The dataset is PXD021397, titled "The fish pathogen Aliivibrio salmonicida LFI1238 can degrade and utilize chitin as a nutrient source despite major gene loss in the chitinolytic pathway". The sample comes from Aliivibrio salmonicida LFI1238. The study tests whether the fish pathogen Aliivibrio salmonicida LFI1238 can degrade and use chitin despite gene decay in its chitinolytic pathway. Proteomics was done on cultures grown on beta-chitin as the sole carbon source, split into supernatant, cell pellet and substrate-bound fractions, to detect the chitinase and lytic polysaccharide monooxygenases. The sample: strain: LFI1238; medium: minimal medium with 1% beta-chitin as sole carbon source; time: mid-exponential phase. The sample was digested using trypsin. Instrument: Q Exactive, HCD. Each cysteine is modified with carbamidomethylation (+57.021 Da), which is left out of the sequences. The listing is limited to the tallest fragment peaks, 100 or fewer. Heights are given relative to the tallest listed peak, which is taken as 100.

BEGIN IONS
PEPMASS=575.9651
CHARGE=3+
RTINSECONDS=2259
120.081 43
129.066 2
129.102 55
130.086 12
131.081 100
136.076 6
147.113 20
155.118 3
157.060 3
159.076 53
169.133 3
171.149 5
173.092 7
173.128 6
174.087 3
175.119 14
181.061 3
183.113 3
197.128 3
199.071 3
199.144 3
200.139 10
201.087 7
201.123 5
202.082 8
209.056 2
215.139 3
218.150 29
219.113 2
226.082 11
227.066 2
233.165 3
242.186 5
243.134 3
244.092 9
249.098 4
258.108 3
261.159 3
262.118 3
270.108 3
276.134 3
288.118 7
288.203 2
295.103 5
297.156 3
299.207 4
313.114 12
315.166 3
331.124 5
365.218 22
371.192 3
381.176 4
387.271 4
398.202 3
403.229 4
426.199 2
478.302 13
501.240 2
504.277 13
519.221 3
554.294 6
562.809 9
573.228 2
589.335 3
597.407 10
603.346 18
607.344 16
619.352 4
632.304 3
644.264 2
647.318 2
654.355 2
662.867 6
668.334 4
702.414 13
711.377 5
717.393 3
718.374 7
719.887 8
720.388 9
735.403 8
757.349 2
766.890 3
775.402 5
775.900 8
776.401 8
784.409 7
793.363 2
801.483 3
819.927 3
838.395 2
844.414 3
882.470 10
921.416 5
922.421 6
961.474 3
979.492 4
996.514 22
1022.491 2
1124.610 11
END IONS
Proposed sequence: SAENSLKNFQELFAK
Est. probability: 99%
Modified residues: none
Molecular formula: C77H120N20O25
Theoretical neutral mass: 1724.8733 Da
Mass error: +0.1 ppm
Matched intensity: 78%
Cleavages seen: 14 of 14
From protein: 2,3-bisphosphoglycerate-independent phosphoglycerate mutase (gpmI, B6EHF5)
Position in protein: 166-180
Protein's organism: Aliivibrio salmonicida
Neutral mass: 1724.873 Da
Stretches of unproven order: none
Marked peaks:
147.11  y1
218.15  y2
365.22  y3
183.11  y3^2
478.30  y4
607.34  y5
735.40  y6
882.47  y7
996.51  y8
1124.61  y9
562.81  y9^2
619.35  y10^2
662.87  y11^2
719.89  y12^2
784.41  y13^2
819.93  y14^2
159.08  b2
288.12  b3
844.41  b8
129.10  y1-H2O
130.09  y1-NH3
200.14  y2-H2O
201.12  y2-NH3
589.34  y5-H2O
717.39  y6-H2O
718.37  y6-NH3
979.49  y8-NH3
554.29  y9-NH3^2
654.36  y11-NH3^2
711.38  y12-NH3^2
775.40  y13-H2O^2
775.90  y13-NH3^2
270.11  b3-H2O
131.08  a2
173.09  AE-CO internal
174.09  NS-CO internal
201.09  AE internal
202.08  NS internal
215.14  EL-CO internal
219.11  FA internal
226.08  EN-H2O internal
233.17  LF-CO internal
242.19  LK internal
243.13  EL internal
244.09  EN internal
258.11  QE internal
261.16  LF internal
262.12  NF internal
276.13  FQ internal
297.16  NSL-H2O internal
313.11  ENS-H2O internal
315.17  NSL internal
331.12  ENS internal
371.19  QEL internal
519.22  NFQE internal
120.08  immonium F
720.39  y12^2+i
776.40  y13-NH3^2+i